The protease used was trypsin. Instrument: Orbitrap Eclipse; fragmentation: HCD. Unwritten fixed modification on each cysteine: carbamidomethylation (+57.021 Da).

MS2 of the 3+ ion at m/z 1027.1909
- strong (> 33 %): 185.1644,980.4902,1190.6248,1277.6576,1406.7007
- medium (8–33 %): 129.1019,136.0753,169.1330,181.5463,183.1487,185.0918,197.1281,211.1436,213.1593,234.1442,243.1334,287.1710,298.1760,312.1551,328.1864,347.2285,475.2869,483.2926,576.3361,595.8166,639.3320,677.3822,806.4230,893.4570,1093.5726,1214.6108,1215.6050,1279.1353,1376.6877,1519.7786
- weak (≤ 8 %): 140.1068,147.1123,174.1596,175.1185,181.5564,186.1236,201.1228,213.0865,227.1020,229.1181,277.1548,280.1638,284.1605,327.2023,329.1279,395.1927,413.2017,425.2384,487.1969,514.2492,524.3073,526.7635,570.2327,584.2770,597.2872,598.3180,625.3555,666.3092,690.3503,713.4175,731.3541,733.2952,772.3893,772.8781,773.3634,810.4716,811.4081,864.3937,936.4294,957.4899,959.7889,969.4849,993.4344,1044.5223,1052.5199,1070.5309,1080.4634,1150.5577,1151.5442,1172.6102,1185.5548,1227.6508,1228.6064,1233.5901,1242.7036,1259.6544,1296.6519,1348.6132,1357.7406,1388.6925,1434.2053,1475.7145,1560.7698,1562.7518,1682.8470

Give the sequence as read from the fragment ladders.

Precursor m/z 1027.1909 at 3+ works out to 3078.551 Da neutral mass.

y series, read from the C-terminus, starting from water plus a proton (19.018):
y1 147.1123: +128.0945 = K
y2 234.1442: +87.0319 = S
y3 347.2285: +113.0843 = L/I
y4 475.2869: +128.0584 = Q
y5 576.3361: +101.0492 = T
y6 677.3822: +101.0461 = T
y7 806.4230: +129.0408 = E
y8 893.4570: +87.0340 = S
y9 980.4902: +87.0332 = S
y10 1093.5726: +113.0824 = L/I
y11 1190.6248: +97.0522 = P
y12 1277.6576: +87.0328 = S
y13 1406.7007: +129.0431 = E
y14 1519.7786: +113.0779 = L/I
y15 1682.8470: +163.0684 = Y
MH+ exceeds the last y ion by 1396.71, corresponding to an unresolved gap

In the b series, reading runs from the N-terminus and begins at a proton (1.007):
b2 213.1593: +212.1520 = maybe L/I + V; order not shown
b3 328.1864: +115.0271 = D
b4 425.2384: +97.0520 = P
b5 524.3073: +99.0689 = V
b6 625.3555: +101.0482 = T
b8 810.4716: +185.1161 = maybe G + K; order not shown
b 1296.6519: +486.1803 = an unresolved gap
b 1560.7698: +264.1179 = maybe T + Y; order not shown

Joining the ladders at b 1296.6519 and y 1682.8470: 101.07 = T

That gives [gap 212.1520]DPVT[gap 185.1161][gap 486.1803]TYLESPLSSETTQLSK; these steps do not settle the rest. L is written for L/I.

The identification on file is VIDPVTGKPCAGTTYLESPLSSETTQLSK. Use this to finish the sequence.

212.1520: VI, 212.152 by calculation
185.1161: GK, 185.116 by calculation
486.1803: PC[Carbamidomethyl]AGT, 486.190 by calculation
Total: 3078.543 Da calculated, 3078.551 Da from the precursor.

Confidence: 0.99
Fragment annotation: 147.1123 y1, 234.1442 y2, 347.2285 y3, 475.2869 y4, 576.3361 y5, 677.3822 y6, 806.4230 y7, 893.4570 y8, 980.4902 y9, 1093.5726 y10, 1190.6248 y11, 595.8166 y11^2, 1277.6576 y12, 639.3320 y12^2, 1406.7007 y13, 1519.7786 y14, 1682.8470 y15, 1376.6877 y26^2, 1434.2053 y27^2, 213.1593 b2, 328.1864 b3, 425.2384 b4, 524.3073 b5, 625.3555 b6, 810.4716 b8, 1296.6519 b13, 1560.7698 b15, 129.1019 y1-H2O, 1172.6102 y11-H2O, 1259.6544 y12-H2O, 1388.6925 y13-H2O, 690.3503 b14-H2O^2, 185.1644 a2, 169.1330 internal PV-CO, 183.1487 internal PL-CO, 185.0918 internal SP, 186.1236 internal GK, 197.1281 internal PV, 201.1228 internal VT, 211.1436 internal PL, 213.0865 internal DP, 229.1181 internal ID, 243.1334 internal LE, 277.1548 internal YL, 280.1638 internal PVT-H2O, 287.1710 internal TGK, 298.1760 internal PVT, 312.1551 internal DPV, 329.1279 internal PCA, 413.2017 internal DPVT, 483.2926 internal PVTGK, 487.1969 internal PCAGT, 514.2492 internal PLSSE, 136.0753 immonium Y